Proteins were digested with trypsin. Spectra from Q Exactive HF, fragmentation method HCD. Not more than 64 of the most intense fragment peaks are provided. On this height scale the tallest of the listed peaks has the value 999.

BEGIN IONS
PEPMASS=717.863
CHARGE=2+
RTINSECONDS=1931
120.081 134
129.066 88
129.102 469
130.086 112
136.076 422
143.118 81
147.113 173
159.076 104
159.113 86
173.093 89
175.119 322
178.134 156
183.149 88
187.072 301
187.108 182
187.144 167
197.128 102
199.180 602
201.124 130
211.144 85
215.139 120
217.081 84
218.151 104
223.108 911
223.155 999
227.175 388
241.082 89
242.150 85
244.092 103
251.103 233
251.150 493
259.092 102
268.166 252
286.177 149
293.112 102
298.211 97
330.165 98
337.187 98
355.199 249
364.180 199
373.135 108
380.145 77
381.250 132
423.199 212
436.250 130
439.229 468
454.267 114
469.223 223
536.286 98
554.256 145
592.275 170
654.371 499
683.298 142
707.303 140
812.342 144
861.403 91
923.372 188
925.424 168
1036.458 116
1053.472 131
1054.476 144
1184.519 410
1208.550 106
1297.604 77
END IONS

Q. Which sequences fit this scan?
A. ILATLSEN(+0.98)NMEAK
Conf.: 0.95

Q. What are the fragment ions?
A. 129.102 -> y1-18, 130.086 -> y1-17, 147.113 -> y1, 199.180 -> a2, 201.124 -> y2-17, 218.151 -> y2, 227.175 -> b2, 298.211 -> b3, 330.165 -> y3-17, 381.250 -> b4-18, 592.275 -> y5, 707.303 -> y6, 923.372 -> y8, 1036.458 -> y9, 1208.550 -> y11

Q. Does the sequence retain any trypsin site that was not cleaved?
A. No.

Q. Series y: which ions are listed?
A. y1, y2, y5, y6, y8, y9 and y11.

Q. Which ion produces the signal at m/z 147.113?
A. m/z 147.113: y1, the last residue (K), charge 1+.

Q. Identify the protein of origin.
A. Large ribosomal subunit protein mL46 (Mrpl46, Q9EQI8), residues 189 to 201.